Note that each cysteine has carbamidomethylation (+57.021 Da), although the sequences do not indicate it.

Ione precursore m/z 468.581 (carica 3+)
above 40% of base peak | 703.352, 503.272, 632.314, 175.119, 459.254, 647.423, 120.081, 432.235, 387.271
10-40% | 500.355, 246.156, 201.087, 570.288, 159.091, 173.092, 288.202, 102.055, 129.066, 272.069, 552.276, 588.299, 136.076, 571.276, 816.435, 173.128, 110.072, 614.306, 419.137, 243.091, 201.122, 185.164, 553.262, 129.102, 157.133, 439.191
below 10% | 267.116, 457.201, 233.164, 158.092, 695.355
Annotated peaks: 175.119 y1 | 246.156 y2 | 432.235 y3 | 503.272 y4 | 632.314 y5 | 703.352 y6 | 816.435 y7 | 201.122 b2 | 588.299 b6 | 158.092 y1-NH3 | 614.306 y5-H2O | 570.288 b6-H2O | 571.276 b6-NH3 | 173.128 a2 | 173.092 int(TA) | 201.087 int(AE) | 102.055 E immonium | 159.091 W immonium
Match: LSNTTAIAEAWAR
Certainty: 0.99
Elemental formula: C61H98N18O20 | Matched intensity: 57% | Cleavages seen: 8 of 12 | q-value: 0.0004 | Termini: one end was not made by the enzyme | Order not fixed by the main ion series: L1-S2, N3-A6

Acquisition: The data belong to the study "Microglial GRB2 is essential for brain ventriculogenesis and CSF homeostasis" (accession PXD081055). The sample was prepared from Mus musculus. The study asks how loss of the adaptor protein GRB2 in microglia affects brain development and cerebrospinal fluid homeostasis. Whole brains from control (Grb2 fl/fl) mice and hydrocephalic mice with microglia-specific Grb2 deletion (Cx3cr1-Cre Grb2 fl/fl) were compared by label-free proteomics. Sample conditions: material: whole brain; genotype: microglia-specific Grb2 knockout (Cx3cr1-Cre Grb2 fl/fl); health: hydrocephalus. Proteolysis was carried out with trypsin. Tandem mass spectra were obtained on Q Exactive Plus by means of HCD fragmentation.